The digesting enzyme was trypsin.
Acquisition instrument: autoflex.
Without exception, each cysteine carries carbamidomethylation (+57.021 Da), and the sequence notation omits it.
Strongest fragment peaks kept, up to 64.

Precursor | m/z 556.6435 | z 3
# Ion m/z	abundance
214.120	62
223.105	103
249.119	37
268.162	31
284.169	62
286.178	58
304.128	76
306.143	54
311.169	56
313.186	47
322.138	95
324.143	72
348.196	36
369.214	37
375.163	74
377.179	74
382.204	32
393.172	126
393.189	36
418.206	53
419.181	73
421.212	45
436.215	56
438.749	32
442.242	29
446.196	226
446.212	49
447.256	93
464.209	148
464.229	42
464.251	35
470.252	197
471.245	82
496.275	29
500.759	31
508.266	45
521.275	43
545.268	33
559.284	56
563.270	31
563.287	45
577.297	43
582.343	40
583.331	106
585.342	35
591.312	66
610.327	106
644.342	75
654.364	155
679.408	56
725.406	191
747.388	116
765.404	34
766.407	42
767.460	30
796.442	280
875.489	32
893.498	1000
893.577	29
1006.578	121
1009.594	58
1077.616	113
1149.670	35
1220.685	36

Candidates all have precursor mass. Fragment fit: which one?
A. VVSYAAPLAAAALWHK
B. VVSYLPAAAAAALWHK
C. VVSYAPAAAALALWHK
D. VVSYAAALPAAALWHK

D, VVSYAAALPAAALWHK.

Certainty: 0.99
Peaks accounted for: 284.169 is y2 +HK | 470.252 is y3 +W | 583.331 is y4 +L | 654.364 is y5 +A | 725.406 is y6 +A | 796.442 is y7 +A | 893.498 is y8 +P | 447.256 is y8++ | 1006.578 is y9 +L | 1077.616 is y10 +A | 286.178 is b3 +VVS | 591.312 is b6 +YAA | 268.162 is b3-H2O | 644.342 is b7-H2O | 304.128 is int SYA-H2O | 306.143 is int YAA | 311.169 is int PAAA | 322.138 is int SYA | 324.143 is int WH | 377.179 is int YAAA | 442.242 is int AALW | 508.266 is int ALWH